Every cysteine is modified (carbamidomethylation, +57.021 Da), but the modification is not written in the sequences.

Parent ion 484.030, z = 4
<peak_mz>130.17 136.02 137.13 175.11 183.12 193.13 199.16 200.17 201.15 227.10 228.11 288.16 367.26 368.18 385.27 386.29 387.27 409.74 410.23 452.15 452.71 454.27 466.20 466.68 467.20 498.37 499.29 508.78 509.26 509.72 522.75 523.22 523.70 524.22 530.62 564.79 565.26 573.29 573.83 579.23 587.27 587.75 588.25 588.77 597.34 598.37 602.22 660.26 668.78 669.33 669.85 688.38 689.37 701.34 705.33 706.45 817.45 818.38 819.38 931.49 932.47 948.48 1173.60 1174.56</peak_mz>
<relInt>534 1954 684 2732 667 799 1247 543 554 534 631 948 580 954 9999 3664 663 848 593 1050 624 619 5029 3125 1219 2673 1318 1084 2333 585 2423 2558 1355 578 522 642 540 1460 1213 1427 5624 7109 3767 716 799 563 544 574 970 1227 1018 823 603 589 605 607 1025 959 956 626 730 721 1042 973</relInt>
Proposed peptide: IIARPHENLEYVLPIR
Estimated confidence: confident
Modifications: none
Explained intensity: 51%
Cleavages seen: 12 of 15
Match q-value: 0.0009
Protein: Carboxysome shell protein CcmK (ccmK, Q10XY1)
Organism: Trichodesmium erythraeum
Observed mass: 1932.091 Da
Termini: one end was not made by the enzyme
Assignments:
y1 175.11
y2 288.16
y3 385.27
y3++ 193.13
y4 498.37
y5 597.34
b2 227.10
b4 454.27
b6 688.38
b7 817.45
b7++ 409.74
b8 931.49
b8++ 466.20
b9++ 522.75
b10 1173.60
b10++ 587.75
b11++ 669.33
y3-H2O 367.26
y3-NH3 368.18
a2 199.16
immonium Y 136.02
y3 isotope 386.29
b10 isotope 1174.56

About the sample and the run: Sample source (organism): Trichodesmium erythraeum IMS101. The sample: strain: IMS101. enzyme=trypsin. Acquired on Orbitrap Fusion. Fragment m/z values are accurate only to about 0.5.